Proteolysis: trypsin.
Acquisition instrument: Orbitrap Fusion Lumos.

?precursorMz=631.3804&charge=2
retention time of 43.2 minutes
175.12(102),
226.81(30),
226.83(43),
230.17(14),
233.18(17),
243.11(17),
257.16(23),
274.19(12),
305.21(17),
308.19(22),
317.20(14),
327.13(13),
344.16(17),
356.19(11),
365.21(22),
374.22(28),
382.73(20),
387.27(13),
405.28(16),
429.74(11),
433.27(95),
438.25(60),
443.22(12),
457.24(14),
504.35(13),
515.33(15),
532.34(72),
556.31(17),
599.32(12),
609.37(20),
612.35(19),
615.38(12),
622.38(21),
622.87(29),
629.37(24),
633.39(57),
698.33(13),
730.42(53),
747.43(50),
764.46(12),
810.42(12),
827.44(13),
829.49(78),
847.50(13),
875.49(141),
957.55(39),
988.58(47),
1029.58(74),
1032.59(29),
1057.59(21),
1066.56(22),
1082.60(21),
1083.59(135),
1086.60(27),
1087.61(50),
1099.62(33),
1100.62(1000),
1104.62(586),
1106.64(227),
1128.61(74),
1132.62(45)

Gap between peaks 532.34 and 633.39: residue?
A gap of 101.05 fits threonine (T), residue mass 101.05.

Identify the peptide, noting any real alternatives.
{"[TMTpro]-QVTNQIVR": "99%"}

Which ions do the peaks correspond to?
175.12 (y1+) | 257.16 (y2-NH3+) | 274.19 (y2+) | 305.21 (whole tag) | 344.16 (internal-TNQ) | 356.19 (internal-NQI) | 387.27 (y3+) | 405.28 (a1+) | 433.27 (b1+) | 443.22 (internal-VTNQ) | 457.24 (internal-TNQI) | 504.35 (a2+) | 515.33 (y4+) | 532.34 (b2+) | 612.35 (y5-NH3+) | 615.38 (b3-H2O+) | 622.38 (parent-H2O++) | 622.87 (parent-NH3++) | 629.37 (y5+) | 633.39 (b3+) | 730.42 (y6+) | 747.43 (b4+) | 829.49 (y7+) | 847.50 (a5+) | 875.49 (b5+) | 988.58 (b6+)

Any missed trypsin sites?
Missed sites: 0.

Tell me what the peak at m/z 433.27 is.
m/z 433.27, ion b1+, the first residue (Q), charge 1+.